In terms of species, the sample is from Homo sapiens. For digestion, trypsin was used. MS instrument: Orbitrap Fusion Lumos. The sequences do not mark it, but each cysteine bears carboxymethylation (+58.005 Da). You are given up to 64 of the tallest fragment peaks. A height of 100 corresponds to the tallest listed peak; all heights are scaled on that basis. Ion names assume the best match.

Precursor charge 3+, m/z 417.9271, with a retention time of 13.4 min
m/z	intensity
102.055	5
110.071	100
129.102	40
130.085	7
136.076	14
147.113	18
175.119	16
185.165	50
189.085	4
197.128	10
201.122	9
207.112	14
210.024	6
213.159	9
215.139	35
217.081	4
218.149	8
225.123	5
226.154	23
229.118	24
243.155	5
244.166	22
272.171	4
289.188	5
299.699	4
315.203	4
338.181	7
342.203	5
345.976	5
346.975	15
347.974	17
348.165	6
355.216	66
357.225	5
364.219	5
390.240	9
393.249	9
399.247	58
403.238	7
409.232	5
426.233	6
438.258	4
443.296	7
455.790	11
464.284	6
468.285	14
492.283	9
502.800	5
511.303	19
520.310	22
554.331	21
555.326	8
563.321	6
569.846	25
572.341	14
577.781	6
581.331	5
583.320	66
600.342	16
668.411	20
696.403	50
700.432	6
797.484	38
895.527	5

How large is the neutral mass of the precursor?
1250.759 Da, where the mass equals 3 times (m/z − 1.00728).

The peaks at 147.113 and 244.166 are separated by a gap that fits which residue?
The residue matching the gap of 97.053 is proline (P), residue mass 97.053.

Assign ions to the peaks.
147.113 y1 +K, 244.166 y2 +P, 443.296 y4 +AK, 572.341 y5 +E, 700.432 y6 +K, 797.484 y7 +P, 399.247 y7^2, 455.790 y8^2 +L, 520.310 y9^2 +E, 569.846 y10^2 +V, 213.159 b2 +LV, 342.203 b3 +E, 129.102 y1-H2O, 130.085 y1-NH3, 226.154 y2-H2O, 554.331 y5-H2O, 390.240 y7-H2O^2, 511.303 y9-H2O^2, 185.165 a2, 426.233 internal PKEA, 468.285 internal ELPK, 102.055 imm(E)

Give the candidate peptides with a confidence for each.
1) LVELPKEAKPK | firm

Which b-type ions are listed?
b2 and b3.

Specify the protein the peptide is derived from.
Sperm acrosome developmental regulator (SPACDR, Q8IZ16), residues 59 to 69.

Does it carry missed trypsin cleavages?
The chain stayed uncut after K6, which makes 1.

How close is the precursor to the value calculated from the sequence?
With a calculated m/z of 417.9272, the error comes to -0.3 ppm.